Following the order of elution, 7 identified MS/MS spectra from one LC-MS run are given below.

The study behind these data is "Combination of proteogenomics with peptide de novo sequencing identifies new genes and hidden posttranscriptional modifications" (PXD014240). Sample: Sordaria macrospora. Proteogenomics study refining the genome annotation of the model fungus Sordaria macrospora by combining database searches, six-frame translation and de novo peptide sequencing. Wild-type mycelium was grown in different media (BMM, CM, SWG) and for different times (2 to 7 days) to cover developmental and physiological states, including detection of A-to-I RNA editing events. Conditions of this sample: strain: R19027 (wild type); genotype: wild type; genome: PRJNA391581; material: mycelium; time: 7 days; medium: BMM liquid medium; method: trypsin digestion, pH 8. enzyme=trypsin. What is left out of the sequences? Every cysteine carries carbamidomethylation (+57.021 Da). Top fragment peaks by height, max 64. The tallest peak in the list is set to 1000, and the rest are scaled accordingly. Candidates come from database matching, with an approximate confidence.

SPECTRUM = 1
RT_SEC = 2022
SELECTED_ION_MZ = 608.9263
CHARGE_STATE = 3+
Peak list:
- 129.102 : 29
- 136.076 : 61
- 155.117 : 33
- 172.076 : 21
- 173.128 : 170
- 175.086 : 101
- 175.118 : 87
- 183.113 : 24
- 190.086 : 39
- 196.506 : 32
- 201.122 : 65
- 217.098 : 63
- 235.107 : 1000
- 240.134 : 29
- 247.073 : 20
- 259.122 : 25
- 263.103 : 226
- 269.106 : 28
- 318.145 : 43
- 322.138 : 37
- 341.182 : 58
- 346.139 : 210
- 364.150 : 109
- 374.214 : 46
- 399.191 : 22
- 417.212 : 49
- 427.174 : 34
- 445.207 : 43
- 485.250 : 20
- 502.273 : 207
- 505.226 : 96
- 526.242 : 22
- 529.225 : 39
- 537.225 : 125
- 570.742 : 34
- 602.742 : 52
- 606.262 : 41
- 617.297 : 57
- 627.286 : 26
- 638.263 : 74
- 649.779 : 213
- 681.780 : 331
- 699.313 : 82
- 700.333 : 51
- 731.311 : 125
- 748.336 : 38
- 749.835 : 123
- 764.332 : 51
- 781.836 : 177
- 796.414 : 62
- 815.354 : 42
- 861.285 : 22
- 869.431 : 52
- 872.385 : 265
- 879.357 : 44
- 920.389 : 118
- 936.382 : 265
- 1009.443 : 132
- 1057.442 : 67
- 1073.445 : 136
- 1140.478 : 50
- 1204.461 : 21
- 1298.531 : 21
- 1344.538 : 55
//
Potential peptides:
1. DFTVSAMHGDM[+15.9949]DQAQR	very high, 98%
Modifications: oxidation on M11; Error: +0.2 ppm; Share of listed intensity explained: 80%; Protein: ATP-dependent RNA helicase eIF4A (SMACR_00367, A0A8S8ZRD4); Observed mass: 1823.757 Da; Stretches of unproven order: D1-F2, A14-Q15
Fragment annotation:
173.13  int. TV-CO
175.12  y1+
183.11  int. TV-H2O
201.12  int. TV
235.11  a2+
263.10  b2+
269.11  int. MH
346.14  b3-H2O+
364.15  b3+
374.21  y3+
427.17  int. SAMH
445.21  b4-H2O+
485.25  y4-NH3+
502.27  y4+
505.23  y9-CH4SO++
537.23  y9++
570.74  y10-CH4SO++
602.74  y10++
606.26  y11-CH4SO++
617.30  y5+
638.26  y11++
649.78  y12-CH4SO++
681.78  y12++
699.31  y13-CH4SO++
700.33  y6-CH4SO+
731.31  y13++
749.84  y14-CH4SO++
764.33  y6+
781.84  y14++
872.39  y8-CH4SO+
879.36  y7+
936.38  y8+
1009.44  y9-CH4SO+
1073.45  y9+
1140.48  y10-CH4SO+
1344.54  y12-H2O+

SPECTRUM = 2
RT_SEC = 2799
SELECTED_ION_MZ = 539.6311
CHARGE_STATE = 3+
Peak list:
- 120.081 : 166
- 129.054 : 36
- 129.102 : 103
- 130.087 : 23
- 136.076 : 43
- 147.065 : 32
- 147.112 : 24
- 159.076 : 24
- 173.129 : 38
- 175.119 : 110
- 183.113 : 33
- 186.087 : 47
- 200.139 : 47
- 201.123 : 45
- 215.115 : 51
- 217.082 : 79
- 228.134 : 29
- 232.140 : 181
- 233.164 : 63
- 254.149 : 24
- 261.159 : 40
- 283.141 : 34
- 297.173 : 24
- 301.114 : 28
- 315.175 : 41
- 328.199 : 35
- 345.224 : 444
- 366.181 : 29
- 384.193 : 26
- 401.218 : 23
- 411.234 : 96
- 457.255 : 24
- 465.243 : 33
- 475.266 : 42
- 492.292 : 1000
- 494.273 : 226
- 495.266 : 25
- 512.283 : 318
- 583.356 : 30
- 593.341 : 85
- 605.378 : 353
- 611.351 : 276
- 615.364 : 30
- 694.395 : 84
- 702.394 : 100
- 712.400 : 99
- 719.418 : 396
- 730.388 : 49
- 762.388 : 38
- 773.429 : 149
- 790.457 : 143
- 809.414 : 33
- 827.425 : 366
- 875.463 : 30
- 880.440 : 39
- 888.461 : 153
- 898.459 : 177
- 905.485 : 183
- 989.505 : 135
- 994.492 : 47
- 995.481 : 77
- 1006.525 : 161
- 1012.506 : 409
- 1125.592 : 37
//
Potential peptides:
1. KGGPATVTDANLFLGR	very high, 99%
Modifications: none; Error: +2.0 ppm; Share of listed intensity explained: 91%; Protein: 5-oxoprolinase (SMACR_03136, A0A8S8ZXX1); Observed mass: 1615.871 Da; Stretches of unproven order: K1-A5
Fragment annotation:
120.08  immonium F
173.13  int. TV-CO
175.12  y1+
183.11  int. TV-H2O
186.09  int. AN
200.14  int. NL-CO
201.12  int. TV
215.12  y2-NH3+
217.08  int. TD
228.13  int. NL
232.14  y2+
233.16  int. LF-CO
261.16  int. LF
283.14  int. GGPA
297.17  b7-H2O++
301.11  int. DAN
328.20  y3-NH3+
345.22  y3+
411.23  b5+
475.27  y4-NH3+
492.29  y4+
494.27  b6-H2O+
512.28  b6+
583.36  a7+
593.34  b7-H2O+
605.38  y5+
611.35  b7+
694.40  b8-H2O+
702.39  y6-NH3+
712.40  b8+
719.42  y6+
773.43  y7-NH3+
790.46  y7+
809.41  b9-H2O+
827.43  b9+
888.46  y8-NH3+
898.46  b10+
905.49  y8+
989.51  y9-NH3+
994.49  b11-H2O+
995.48  b11-NH3+
1006.53  y9+
1012.51  b11+
1125.59  b12+

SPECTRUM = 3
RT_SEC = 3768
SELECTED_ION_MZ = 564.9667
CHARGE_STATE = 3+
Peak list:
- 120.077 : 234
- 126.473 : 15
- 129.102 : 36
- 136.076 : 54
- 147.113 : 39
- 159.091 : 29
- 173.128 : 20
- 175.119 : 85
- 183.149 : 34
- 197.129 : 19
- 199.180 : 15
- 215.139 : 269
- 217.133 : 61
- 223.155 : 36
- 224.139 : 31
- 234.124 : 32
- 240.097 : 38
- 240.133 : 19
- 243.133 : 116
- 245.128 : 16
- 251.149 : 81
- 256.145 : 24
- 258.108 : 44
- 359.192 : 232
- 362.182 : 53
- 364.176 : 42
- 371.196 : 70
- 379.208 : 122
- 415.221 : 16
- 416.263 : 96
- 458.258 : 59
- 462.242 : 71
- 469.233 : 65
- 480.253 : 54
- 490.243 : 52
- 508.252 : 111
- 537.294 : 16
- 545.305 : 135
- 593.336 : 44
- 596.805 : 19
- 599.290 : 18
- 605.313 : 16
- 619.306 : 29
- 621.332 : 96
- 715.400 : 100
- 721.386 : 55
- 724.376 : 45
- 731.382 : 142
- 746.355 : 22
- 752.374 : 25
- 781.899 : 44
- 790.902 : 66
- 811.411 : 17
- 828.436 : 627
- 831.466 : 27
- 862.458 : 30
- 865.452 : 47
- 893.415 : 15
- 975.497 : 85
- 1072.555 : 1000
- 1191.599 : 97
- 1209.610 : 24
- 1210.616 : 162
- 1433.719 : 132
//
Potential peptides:
1. IEQLHPFPWEQLR	very high, 99%
Modifications: none; Error: -0.1 ppm; Share of listed intensity explained: 67%; Protein: Transketolase-like pyrimidine-binding domain-containing protein (SMACR_04160, A0A8S8ZP83); Observed mass: 1691.878 Da; Stretches of unproven order: I1-E2, Q11-L12
Fragment annotation:
159.09  immonium W
175.12  y1+
215.14  a2+
217.13  int. PF-CO
223.16  int. LH-CO
240.10  int. EQ-H2O
243.13  b2+
245.13  int. PF
251.15  int. LH
258.11  int. EQ
371.20  b3+
379.21  int. QLH
416.26  y3+
508.25  int. EQLH
545.31  y4+
593.34  a5+
596.81  y9-NH3++
605.31  y9++
621.33  b5+
731.38  y5+
781.90  y12-NH3++
811.41  y6-NH3+
828.44  y6+
865.45  b7+
975.50  y7+
1072.56  y8+
1191.60  y9-H2O+
1209.61  y9+
1433.72  y11-NH3+

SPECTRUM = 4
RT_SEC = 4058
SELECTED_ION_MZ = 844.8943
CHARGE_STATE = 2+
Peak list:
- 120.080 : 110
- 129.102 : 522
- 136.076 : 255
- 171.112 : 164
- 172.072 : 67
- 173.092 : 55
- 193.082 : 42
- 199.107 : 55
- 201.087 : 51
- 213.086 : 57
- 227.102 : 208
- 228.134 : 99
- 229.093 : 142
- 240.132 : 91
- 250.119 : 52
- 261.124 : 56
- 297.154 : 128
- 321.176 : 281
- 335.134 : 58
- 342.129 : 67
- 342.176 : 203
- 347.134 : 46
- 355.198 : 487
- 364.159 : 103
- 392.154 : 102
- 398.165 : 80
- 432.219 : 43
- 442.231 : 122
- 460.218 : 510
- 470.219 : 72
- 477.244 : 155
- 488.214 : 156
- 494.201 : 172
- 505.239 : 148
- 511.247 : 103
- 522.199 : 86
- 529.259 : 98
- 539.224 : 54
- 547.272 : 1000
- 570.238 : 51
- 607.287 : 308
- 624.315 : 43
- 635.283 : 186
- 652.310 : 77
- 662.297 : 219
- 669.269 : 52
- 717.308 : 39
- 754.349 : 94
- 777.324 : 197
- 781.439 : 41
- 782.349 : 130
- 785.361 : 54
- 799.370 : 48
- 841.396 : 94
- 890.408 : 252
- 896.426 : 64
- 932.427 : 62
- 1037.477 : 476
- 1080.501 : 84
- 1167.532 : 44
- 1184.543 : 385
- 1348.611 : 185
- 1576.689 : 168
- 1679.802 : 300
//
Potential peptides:
1. LGGNYFFLDDPEKSS	very high, 99%
Modifications: none; Error: +0.6 ppm; Share of listed intensity explained: 61%; Protein: ABC transporter domain-containing protein (SMACR_02792, A0A8S8ZVH1); Observed mass: 1687.774 Da; Stretches of unproven order: L1-G2, P11-E12
Fragment annotation:
120.08  immonium F
136.08  immonium Y
171.11  b2+
172.07  int. GN
193.08  y2+
199.11  int. PE-CO
213.09  int. DP
227.10  int. PE
228.13  b3+
229.09  int. GGN
321.18  y3+
335.13  int. GNY
342.13  int. DPE
342.18  b4+
355.20  int. PEK
392.15  int. GGNY
442.23  int. PEKS
477.24  a5+
488.21  b5-NH3+
505.24  b5+
529.26  y5-H2O+
547.27  y5+
624.32  a6+
635.28  b6-NH3+
652.31  b6+
662.30  y6+
777.32  y7+
782.35  b7-NH3+
799.37  b7+
890.41  y8+
1037.48  y9+
1184.54  y10+

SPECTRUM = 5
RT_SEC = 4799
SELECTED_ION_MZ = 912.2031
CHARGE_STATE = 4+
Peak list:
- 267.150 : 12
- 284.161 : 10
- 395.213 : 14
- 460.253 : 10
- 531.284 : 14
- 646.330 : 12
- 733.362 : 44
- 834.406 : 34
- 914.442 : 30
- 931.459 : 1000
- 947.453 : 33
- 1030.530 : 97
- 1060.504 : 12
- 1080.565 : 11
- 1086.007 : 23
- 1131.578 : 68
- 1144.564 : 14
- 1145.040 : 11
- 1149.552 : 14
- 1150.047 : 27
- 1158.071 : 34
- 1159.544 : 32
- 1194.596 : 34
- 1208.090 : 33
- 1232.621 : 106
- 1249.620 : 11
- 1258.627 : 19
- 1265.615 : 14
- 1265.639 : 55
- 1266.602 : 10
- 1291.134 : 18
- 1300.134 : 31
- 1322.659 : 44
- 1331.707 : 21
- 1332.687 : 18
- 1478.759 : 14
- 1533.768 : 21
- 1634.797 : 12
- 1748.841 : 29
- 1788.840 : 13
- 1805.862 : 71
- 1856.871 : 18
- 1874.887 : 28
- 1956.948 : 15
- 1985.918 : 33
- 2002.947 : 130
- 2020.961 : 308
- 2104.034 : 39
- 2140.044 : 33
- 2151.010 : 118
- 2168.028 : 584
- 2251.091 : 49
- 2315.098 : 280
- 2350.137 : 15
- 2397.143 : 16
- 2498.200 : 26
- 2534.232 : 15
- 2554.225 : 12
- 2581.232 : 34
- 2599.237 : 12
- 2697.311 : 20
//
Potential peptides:
1. HTRPGLLSM[+15.9949]ANAGPNTNGSQFFVTTVPTSWLDGR	very high, 99%
Modifications: oxidation on M9; Error: +1.1 ppm; Share of listed intensity explained: 90%; Protein: Peptidyl-prolyl cis-trans isomerase (SMACR_01404, A0A8S8ZUD7); Observed mass: 3644.783 Da; Stretches of unproven order: H1-R3, P4-A10, P14-N15, S19-Q20, L31-R34
Fragment annotation:
395.21  b3+
460.25  y4+
531.28  b5-H2O+
646.33  y5+
733.36  y6+
834.41  y7+
914.44  y8-NH3+
931.46  y8+
1030.53  y9+
1080.57  b10+
1131.58  y10+
1149.55  b22-NH3++
1150.05  b22-NH3++ isotope
1158.07  b22++
1194.60  b11+
1232.62  y11+
1265.64  b12+
1300.13  b25-NH3++
1322.66  b13+
1331.71  y12+
1478.76  y13+
1533.77  b15+
1634.80  b16+
1748.84  b17+
1788.84  b18-NH3+
1805.86  b18+
1874.89  b19-H2O+
1956.95  b20-CH4SO+
2002.95  b20-H2O+
2020.96  b20+
2104.03  b21-CH4SO+
2140.04  a21+
2151.01  b21-NH3+
2168.03  b21+
2251.09  b22-CH4SO+
2315.10  b22+
2397.14  b23-NH3+
2498.20  b24-NH3+
2599.24  b25-NH3+
2697.31  b26-H2O+

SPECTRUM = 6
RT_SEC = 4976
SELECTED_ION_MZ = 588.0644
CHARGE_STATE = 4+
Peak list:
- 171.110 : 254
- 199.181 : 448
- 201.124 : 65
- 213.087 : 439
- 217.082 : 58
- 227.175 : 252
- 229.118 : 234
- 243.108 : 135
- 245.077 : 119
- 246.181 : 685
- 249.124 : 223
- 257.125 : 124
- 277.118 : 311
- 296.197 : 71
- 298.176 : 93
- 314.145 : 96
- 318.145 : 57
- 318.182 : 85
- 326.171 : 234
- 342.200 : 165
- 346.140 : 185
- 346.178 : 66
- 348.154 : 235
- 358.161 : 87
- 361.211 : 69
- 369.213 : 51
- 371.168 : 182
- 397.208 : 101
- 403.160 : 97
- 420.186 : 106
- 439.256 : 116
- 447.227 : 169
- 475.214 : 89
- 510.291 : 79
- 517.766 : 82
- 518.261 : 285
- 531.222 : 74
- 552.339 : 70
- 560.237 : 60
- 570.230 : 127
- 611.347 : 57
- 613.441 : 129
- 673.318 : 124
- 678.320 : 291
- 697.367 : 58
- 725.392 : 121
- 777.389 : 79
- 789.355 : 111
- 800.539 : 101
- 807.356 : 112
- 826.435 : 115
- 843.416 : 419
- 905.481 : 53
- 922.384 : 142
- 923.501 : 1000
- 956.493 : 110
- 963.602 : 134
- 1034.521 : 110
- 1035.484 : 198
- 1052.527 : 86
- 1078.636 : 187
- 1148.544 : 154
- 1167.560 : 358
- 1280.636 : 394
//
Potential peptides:
1. AVFEAPDILLLDEPTNHLDVK	very high, 99%
Modifications: none; Error: +0.9 ppm; Share of listed intensity explained: 72%; Protein: Elongation factor 3 (SMACR_03040, A0A8S8ZNZ7); Observed mass: 2348.228 Da; Stretches of unproven order: A1-V2, P6-I8, H17-L18, V20-K21
Fragment annotation:
171.11  b2+
199.18  int. IL-CO
201.12  int. DI-CO
213.09  int. PD
217.08  int. DE-CO
227.18  int. IL
229.12  int. DI
245.08  int. DE
246.18  y2+
249.12  int. FE-CO
277.12  int. FE
318.18  b3+
326.17  int. PDI
342.20  int. DIL
348.15  int. FEA
358.16  int. LDE
361.21  y3+
397.21  int. APDI
439.26  int. PDIL
447.23  b4+
517.77  y9-H2O++
518.26  b5+
552.34  int. PDILL
611.35  y5+
678.32  int. PTNHLD
697.37  y12++
725.39  y6+
826.44  y7+
843.42  b8+
905.48  y8-H2O+
923.50  y8+
956.49  b9+
1034.52  y9-H2O+
1052.53  y9+
1167.56  y10+
1280.64  y11+

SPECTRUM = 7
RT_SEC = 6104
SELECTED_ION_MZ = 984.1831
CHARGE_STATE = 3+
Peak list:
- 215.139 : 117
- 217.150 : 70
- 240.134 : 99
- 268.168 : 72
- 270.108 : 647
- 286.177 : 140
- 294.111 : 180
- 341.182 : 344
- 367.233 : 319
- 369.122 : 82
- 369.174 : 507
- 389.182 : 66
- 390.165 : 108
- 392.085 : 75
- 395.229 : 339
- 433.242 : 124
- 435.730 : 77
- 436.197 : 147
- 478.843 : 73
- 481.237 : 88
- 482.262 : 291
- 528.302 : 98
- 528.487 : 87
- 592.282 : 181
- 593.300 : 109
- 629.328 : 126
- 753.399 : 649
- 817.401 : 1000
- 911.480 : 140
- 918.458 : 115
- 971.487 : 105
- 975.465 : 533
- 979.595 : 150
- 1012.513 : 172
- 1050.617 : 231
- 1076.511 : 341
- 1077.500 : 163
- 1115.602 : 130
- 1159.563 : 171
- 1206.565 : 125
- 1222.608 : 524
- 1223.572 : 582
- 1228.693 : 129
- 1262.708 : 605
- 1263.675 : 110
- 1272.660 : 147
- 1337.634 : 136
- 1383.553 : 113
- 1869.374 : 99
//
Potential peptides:
1. TIAFLSQGTTLLPGDVIFTGTPQGVGM[+15.9949]GR	high, 90%
Modifications: oxidation on M27; Error: +0.2 ppm; Share of listed intensity explained: 57%; Protein: Fumarylacetoacetase-like C-terminal domain-containing protein (SMACR_08050, A0A8S8ZQC6); Observed mass: 2949.527 Da; Stretches of unproven order: T1-I2, L5-I17, P22-Q23, G24-V25, G26-R29
Fragment annotation:
215.14  b2+
268.17  b3-H2O+
270.11  int. PGD
286.18  b3+
369.17  int. PGDV
433.24  b4+
436.20  y4+
482.26  int. PGDVI
592.28  y6+
629.33  int. PGDVIF
753.40  y8-CH4SO+
817.40  y8+
918.46  y9+
975.47  y10+
1012.51  y11-CH4SO+
1076.51  y11+
1115.60  b11-H2O+
1206.57  y12-NH3+
1223.57  y12+
1228.69  b12-H2O+
1272.66  y13-CH4SO+